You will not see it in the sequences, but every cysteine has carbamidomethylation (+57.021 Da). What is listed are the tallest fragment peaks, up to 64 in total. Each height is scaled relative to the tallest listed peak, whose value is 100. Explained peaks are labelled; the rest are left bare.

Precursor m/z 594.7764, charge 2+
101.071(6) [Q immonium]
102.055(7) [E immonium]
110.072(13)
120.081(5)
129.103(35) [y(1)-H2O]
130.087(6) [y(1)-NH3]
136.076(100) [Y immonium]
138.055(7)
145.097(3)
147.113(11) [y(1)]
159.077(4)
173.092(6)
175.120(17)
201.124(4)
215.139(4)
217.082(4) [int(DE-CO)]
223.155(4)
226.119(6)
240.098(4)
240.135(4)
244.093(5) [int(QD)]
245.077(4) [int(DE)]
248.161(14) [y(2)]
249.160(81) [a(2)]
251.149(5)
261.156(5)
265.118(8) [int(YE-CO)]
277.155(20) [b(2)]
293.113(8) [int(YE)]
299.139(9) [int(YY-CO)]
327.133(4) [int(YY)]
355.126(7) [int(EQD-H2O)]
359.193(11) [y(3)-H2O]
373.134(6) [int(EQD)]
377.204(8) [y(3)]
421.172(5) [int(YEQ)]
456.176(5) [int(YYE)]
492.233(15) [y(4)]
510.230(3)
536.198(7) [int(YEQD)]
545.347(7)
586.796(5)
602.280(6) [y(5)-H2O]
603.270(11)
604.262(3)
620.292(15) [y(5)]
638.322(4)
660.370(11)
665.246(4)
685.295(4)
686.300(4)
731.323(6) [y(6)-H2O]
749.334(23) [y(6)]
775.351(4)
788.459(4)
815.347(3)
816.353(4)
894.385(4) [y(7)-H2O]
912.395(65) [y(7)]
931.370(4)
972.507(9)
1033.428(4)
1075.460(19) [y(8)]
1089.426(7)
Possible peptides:
- IYYEQDETK, probability 99%
Elemental formula: C53H77N11O20
Share of listed intensity explained: 73%
Bond coverage: 8 of 8
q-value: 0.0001
Protein: Glutathione S-transferase (DPMN_004070, A0A9D4MMX5)
Observed mass: 1187.538 Da

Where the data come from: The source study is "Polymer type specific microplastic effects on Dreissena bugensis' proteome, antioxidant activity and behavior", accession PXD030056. The analysed material came from Dreissena rostriformis bugensis. Experimental condition: material: digestive gland. Proteolysis: trypsin. Recorded on Q Exactive HF-X.